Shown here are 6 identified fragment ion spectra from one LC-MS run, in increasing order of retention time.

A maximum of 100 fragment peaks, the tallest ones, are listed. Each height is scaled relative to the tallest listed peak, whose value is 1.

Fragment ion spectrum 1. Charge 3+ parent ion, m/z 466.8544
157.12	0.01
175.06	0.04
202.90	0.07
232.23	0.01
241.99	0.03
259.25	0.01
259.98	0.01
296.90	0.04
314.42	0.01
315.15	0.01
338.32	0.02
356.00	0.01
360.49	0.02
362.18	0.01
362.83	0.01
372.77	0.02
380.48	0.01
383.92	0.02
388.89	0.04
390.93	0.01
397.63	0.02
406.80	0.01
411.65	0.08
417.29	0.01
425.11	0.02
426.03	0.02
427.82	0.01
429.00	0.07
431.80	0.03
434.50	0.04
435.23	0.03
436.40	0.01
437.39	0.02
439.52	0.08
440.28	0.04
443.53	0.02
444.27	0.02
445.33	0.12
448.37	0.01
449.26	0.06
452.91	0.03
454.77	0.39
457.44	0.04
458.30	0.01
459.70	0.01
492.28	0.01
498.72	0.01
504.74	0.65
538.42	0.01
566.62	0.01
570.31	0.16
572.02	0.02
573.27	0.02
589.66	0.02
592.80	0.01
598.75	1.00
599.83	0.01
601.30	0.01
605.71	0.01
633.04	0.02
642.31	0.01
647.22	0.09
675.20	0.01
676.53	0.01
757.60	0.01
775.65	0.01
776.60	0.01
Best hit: DSGMSVM[Oxidation]EM[Oxidation]SHR
Confidence: 98%
Calculated mass: 1397.5374 Da; Precursor mass error: +2.9 ppm; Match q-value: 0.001; Source protein: Phosphoserine aminotransferase (serC, A0A2T5IN74); Residues: 31-42
Peak labels:
411.65  y6++
504.74  y8++
570.31  y9++
598.75  y10++
202.90  b2
241.99  b3-H2O

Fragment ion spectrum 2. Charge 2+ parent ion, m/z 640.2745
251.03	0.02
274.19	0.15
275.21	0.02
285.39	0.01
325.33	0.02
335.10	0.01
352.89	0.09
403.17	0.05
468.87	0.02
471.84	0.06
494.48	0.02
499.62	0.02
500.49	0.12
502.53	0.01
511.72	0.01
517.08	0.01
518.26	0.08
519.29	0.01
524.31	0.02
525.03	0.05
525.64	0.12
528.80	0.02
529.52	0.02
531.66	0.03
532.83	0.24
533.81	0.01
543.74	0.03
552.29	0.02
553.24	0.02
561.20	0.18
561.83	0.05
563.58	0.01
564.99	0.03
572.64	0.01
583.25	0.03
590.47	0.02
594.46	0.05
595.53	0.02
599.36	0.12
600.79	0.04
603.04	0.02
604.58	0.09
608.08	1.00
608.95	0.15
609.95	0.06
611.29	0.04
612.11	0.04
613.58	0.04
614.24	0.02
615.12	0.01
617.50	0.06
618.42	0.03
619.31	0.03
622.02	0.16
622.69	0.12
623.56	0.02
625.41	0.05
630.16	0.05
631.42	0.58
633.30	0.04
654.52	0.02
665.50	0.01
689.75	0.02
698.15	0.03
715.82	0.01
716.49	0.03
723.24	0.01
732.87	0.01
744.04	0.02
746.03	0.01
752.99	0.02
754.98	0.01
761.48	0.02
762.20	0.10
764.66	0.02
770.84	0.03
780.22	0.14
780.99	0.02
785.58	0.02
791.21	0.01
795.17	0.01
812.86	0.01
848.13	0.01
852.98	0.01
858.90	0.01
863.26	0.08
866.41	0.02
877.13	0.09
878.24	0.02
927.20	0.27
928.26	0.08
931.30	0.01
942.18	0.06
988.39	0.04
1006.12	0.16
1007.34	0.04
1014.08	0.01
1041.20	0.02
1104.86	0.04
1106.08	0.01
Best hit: ASGHFM[Oxidation]DDEVR
Confidence: 99%
Calculated mass: 1278.5299 Da; Precursor mass error: +3.6 ppm; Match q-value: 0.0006; Source protein: Putative dehydrogenase (C8U37_11045, A0A2T5IJY0); Residues: 275-285
Peak labels:
274.19  y2
403.17  y3
518.26  y4
633.30  y5
780.22  y6
927.20  y7
532.83  y8++
561.20  y9++
604.58  y10++
352.89  b4
762.20  b7
877.13  b8
1006.12  b9
988.39  b9-H2O
631.42  parent-H2O++
519.29  y4 iso1
878.24  b8 iso1
928.26  y7 iso1

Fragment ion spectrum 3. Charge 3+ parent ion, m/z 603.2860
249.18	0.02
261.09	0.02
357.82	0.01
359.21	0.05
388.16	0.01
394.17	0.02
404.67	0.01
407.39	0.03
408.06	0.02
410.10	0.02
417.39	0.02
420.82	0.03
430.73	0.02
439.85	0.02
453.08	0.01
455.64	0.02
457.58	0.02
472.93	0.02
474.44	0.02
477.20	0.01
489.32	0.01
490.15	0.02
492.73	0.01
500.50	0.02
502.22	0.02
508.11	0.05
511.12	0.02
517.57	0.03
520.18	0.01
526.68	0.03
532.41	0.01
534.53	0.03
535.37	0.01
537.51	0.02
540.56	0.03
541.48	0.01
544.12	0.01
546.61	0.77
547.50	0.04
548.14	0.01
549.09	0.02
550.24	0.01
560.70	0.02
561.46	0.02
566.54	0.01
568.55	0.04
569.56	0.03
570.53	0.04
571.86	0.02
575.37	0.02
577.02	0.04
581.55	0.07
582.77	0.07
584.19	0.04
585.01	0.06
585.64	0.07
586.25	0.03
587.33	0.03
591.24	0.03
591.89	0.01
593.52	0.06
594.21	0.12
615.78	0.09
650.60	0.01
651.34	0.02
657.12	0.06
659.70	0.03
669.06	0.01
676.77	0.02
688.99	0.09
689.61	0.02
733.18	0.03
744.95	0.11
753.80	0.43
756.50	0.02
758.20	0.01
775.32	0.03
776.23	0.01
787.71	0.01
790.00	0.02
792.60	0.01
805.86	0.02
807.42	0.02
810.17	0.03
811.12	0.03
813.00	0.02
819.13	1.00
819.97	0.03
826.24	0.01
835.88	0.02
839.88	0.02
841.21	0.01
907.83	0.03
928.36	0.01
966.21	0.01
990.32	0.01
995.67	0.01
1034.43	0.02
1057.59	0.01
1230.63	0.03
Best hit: AVMEM[Oxidation]SQTTHSVVM[Oxidation]PK
Confidence: 98%
Calculated mass: 1806.8314 Da; Precursor mass error: +2.6 ppm; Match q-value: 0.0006; Source protein: Carbohydrate ABC transporter substrate-binding protein (CUT1 family) (C8U37_104100, A0A2T5INT0); Residues: 359-374
Peak labels:
490.15  y4
1230.63  y11
615.78  y11++
688.99  y12++
753.80  y13++
819.13  y14++
546.61  y14+++
744.95  y13-H2O++
775.32  b7-H2O
776.23  b7-H2O iso1

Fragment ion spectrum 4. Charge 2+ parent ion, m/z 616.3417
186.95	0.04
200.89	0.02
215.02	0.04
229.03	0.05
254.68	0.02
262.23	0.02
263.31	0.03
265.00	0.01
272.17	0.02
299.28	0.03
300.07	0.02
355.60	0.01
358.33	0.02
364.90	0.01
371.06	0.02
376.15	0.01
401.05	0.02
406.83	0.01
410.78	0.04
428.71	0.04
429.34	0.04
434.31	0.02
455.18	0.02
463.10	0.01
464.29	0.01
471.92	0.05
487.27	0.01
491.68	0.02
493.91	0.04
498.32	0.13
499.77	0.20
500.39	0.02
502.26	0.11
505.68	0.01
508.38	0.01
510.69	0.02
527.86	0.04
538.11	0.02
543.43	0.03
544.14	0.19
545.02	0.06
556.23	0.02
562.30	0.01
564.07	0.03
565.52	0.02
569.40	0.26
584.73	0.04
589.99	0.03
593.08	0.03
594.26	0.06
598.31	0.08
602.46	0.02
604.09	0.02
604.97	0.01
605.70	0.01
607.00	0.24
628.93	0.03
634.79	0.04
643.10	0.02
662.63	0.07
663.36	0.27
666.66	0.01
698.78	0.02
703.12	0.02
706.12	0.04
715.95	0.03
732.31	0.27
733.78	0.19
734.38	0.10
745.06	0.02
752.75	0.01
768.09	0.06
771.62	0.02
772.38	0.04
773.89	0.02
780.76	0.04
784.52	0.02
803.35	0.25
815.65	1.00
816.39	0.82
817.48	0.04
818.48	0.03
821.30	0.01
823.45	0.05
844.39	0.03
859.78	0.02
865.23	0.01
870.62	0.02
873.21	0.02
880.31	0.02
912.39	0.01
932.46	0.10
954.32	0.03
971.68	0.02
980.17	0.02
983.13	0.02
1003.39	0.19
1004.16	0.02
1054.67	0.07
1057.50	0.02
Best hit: VEAEAYAPLLR
Confidence: 99%
Calculated mass: 1230.6608 Da; Precursor mass error: +6.5 ppm; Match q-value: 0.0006; Source protein: Alpha/beta hydrolase family protein (C8U37_10624, A0A2T5IM47); Residues: 82-92
Peak labels:
498.32  y4
569.40  y5
732.31  y6
803.35  y7
932.46  y8
1003.39  y9
502.26  y9++
229.03  b2
663.36  b6
734.38  b7
1057.50  b10
272.17  a3
607.00  parent-H2O++

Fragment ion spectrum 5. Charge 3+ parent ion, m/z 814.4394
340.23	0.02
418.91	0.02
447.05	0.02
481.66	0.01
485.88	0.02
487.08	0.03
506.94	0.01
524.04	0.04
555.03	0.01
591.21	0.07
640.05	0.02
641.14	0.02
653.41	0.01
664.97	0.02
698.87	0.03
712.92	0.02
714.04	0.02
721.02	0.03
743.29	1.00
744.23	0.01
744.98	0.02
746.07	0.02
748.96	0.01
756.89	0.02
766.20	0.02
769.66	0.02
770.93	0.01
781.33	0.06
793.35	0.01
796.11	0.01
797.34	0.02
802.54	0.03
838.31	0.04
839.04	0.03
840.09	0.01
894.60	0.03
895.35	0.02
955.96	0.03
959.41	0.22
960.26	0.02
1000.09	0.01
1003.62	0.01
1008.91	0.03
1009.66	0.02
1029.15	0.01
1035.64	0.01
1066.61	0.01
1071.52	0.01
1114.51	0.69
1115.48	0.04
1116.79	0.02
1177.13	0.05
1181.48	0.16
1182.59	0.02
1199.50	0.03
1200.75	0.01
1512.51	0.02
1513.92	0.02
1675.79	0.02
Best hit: VNPNVEIYALEPTDSAVLSGKPK
Confidence: 90%
Calculated mass: 2440.2850 Da; Precursor mass error: +4.7 ppm; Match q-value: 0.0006; Source protein: Cysteine synthase (C8U37_10336, A0A2T5IP97); Residues: 194-216
Peak labels:
1199.50  y12
756.89  y15++
838.31  y16++
959.41  y18++
1008.91  y19++
1114.51  y21++
743.29  y21+++
524.04  b5
721.02  b13++
1181.48  y12-H2O
769.66  b14-H2O++
1182.59  y12-H2O iso1

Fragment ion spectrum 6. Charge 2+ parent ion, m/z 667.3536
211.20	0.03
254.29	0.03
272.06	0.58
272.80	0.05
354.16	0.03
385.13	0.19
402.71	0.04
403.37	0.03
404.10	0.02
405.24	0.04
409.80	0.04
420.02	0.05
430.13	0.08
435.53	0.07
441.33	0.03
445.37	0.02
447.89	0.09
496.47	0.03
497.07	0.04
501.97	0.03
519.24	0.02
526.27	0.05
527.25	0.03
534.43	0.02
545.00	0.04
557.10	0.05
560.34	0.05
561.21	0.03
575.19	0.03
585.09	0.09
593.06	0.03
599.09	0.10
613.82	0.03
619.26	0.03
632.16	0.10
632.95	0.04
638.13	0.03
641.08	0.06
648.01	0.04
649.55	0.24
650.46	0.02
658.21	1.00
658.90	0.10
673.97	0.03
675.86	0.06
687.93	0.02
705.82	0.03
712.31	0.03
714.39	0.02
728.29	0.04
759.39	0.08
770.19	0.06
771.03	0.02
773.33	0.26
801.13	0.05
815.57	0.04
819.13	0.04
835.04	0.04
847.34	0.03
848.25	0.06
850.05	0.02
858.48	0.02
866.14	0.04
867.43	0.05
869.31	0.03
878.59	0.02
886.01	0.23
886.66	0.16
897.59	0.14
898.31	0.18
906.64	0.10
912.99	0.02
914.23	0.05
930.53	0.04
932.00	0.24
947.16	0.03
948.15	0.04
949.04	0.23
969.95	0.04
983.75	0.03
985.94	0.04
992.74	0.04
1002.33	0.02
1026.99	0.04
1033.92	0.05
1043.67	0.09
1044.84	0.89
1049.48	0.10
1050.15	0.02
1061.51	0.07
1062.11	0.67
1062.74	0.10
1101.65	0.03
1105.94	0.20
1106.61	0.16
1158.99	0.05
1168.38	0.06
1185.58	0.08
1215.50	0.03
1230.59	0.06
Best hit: LNGYLDC[Carbamidomethyl]LIPR
Confidence: 99%
Calculated mass: 1332.6860 Da; Precursor mass error: +5.0 ppm; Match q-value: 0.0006; Source protein: Gamma-glutamyl phosphate reductase (proA, A0A2T5IFT1); Residues: 193-203
Peak labels:
272.06  y2
385.13  y3
773.33  y6
886.66  y7
1049.48  y8
1106.61  y9
447.89  b4
1062.11  b9
869.31  y7-NH3
430.13  b4-H2O
819.13  b7-NH3
420.02  a4

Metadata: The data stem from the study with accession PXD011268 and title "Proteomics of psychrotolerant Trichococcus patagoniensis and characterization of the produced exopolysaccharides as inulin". Sample organism: Trichococcus patagoniensis. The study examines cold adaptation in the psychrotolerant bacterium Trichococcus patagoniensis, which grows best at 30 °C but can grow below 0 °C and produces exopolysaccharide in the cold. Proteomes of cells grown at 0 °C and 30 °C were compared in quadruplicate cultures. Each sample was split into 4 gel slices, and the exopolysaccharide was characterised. Experimental condition: strain: DSM 18806T; material: cells; treatment: growth at 0 °C; extract: French press lysate, in-gel tryptic digest; fraction: gel slice c. Digestion enzyme: trypsin. Acquired on LTQ Orbitrap with CID. Fragment m/z values are accurate only to about 0.5.